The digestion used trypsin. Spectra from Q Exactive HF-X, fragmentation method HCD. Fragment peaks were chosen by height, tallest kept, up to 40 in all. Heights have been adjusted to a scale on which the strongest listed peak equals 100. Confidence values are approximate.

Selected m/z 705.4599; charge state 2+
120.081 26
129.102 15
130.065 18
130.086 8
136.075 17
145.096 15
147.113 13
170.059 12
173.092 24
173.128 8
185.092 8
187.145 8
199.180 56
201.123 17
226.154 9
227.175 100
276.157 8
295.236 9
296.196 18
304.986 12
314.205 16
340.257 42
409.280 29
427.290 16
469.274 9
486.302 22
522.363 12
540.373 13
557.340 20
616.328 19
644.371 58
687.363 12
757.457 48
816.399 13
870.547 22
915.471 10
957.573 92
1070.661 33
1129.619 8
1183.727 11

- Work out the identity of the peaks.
  173.128 [IS-CO internal] | 199.180 [a2] | 201.123 [IS internal] | 227.175 [b2] | 296.196 [LIS-H2O internal] | 314.205 [LIS internal] | 340.257 [b3] | 427.290 [LLIS internal] | 469.274 [y4-NH3] | 486.302 [y4] | 522.363 [b5-H2O] | 540.373 [b5] | 557.340 [y5] | 644.371 [y6] | 757.457 [y7] | 870.547 [y8] | 957.573 [y9] | 1070.661 [y10] | 1183.727 [y11]

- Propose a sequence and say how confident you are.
    LLLISIISAPTIR - 99%